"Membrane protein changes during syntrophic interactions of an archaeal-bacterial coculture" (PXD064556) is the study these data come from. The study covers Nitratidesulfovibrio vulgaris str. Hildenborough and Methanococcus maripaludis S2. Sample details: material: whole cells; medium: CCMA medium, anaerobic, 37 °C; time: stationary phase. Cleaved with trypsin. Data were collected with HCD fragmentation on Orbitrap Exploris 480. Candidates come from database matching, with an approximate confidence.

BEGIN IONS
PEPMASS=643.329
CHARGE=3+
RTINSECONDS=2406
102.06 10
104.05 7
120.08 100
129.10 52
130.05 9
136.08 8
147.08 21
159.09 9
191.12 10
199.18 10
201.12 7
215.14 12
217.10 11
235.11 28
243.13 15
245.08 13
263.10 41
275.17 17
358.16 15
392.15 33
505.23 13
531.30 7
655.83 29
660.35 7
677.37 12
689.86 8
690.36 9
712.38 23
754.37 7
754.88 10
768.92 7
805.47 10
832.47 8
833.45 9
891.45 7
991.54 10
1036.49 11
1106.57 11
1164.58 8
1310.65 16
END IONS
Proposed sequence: FDELIGFDWKTMGLKQ (confidence 99%)
Molecular formula: C90H134N20O25S
Calculated monoisotopic mass: 1926.9550 Da
Explained intensity: 73%
Bonds covered: 10 of 15
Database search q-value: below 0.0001
Species: Methanococcus maripaludis
Stretches of unproven order: F1-D2, G6-F7, T11-L14
Fragment annotation: y1 (147.08); y2 (275.17); y6 (677.37); y7 (805.47); y8 (991.54); y9 (1106.57); y11 (1310.65); y11^2+ (655.83); y12^2+ (712.38); y13^2+ (768.92); y14^2+ (833.45); b2 (263.10); b3 (392.15); b4 (505.23); b15^2+ (891.45); y1-NH3 (130.05); a2 (235.11); internal-EL-CO (215.14); internal-EL (243.13); internal-DE (245.08); internal-DEL (358.16); immonium E (102.06); immonium M (104.05); immonium F (120.08); immonium W (159.09)